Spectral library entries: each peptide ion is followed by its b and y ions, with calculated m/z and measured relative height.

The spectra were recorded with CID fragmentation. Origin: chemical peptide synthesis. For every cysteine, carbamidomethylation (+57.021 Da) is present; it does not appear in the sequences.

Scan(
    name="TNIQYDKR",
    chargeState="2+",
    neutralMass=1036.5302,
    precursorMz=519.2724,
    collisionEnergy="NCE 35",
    peakList=[(175.119,14,"y1"),(216.098,33,"b2"),(291.156,1,"y4++"),(303.214,100,"y2"),(329.182,12,"b3"),(355.185,2,"y5++"),(411.727,30,"y6++"),(418.241,11,"y3"),(432.217,4,"b7++"),(457.241,16,"b4"),(468.749,20,"y7++"),(581.304,28,"y4"),(620.304,6,"b5"),(709.363,52,"y5"),(735.331,47,"b6"),(822.447,25,"y6"),(863.426,2,"b7"),(936.490,1,"y7")]
)

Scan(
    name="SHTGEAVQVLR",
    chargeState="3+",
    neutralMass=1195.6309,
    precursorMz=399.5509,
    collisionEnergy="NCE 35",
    peakList=[(175.119,4,"y1"),(192.087,1,"b4++"),(194.139,1,"y3++"),(225.098,1,"b2"),(256.609,1,"b5++"),(258.169,27,"y4++"),(288.203,14,"y2"),(292.127,4,"b6++"),(307.703,10,"y5++"),(326.146,1,"b3"),(341.661,100,"b7++"),(343.221,3,"y6++"),(383.167,3,"b4"),(387.271,46,"y3"),(405.691,7,"b8++"),(436.253,1,"y8++"),(455.225,13,"b9++"),(486.777,1,"y9++"),(512.210,7,"b5"),(515.330,78,"y4"),(555.307,1,"y10++"),(583.247,34,"b6"),(614.398,1,"y5"),(682.315,16,"b7"),(685.436,1,"y6"),(810.374,2,"b8"),(909.442,1,"b9")]
)

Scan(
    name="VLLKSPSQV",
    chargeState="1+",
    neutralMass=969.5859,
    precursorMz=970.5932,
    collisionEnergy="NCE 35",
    peakList=[(326.244,7,"b3"),(333.177,2,"y3"),(430.230,20,"y4"),(454.339,26,"b4"),(517.262,49,"y5"),(541.371,100,"b5"),(638.424,6,"b6"),(645.357,49,"y6"),(725.456,7,"b7"),(758.441,41,"y7"),(853.514,48,"b8"),(871.525,10,"y8")]
)

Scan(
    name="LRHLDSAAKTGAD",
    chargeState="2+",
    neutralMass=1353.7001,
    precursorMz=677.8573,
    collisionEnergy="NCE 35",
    peakList=[(205.082,1,"y2"),(262.103,4,"y3"),(270.192,1,"b2"),(363.151,3,"y4"),(397.219,4,"b7++"),(407.251,1,"b3"),(432.738,1,"b8++"),(491.246,7,"y5"),(496.785,3,"b9++"),(520.335,7,"b4"),(543.265,1,"y11++"),(547.309,31,"b10++"),(562.283,6,"y6"),(575.820,6,"b11++"),(611.339,100,"b12++"),(621.315,11,"y12++"),(633.320,8,"y7"),(635.362,53,"b5"),(720.352,25,"y8"),(722.394,8,"b6"),(793.432,9,"b7"),(835.379,4,"y9"),(864.469,30,"b8"),(948.463,2,"y10"),(992.564,21,"b9"),(1085.522,5,"y11"),(1093.611,19,"b10")]
)

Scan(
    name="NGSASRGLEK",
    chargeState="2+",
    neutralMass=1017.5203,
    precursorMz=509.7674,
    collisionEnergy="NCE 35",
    peakList=[(147.113,22,"y1"),(172.072,1,"b2"),(259.104,10,"b3"),(276.155,70,"y2"),(287.141,2,"b6++"),(301.685,3,"y5++"),(330.141,4,"b4"),(345.201,3,"y6++"),(372.193,4,"b8++"),(389.239,100,"y3"),(417.173,7,"b5"),(424.235,12,"y8++"),(446.261,12,"y4"),(452.746,14,"y9++"),(573.274,7,"b6"),(602.362,9,"y5"),(630.295,48,"b7"),(689.394,6,"y6"),(743.379,55,"b8"),(760.431,7,"y7"),(847.463,2,"y8"),(872.422,67,"b9"),(904.485,8,"y9")]
)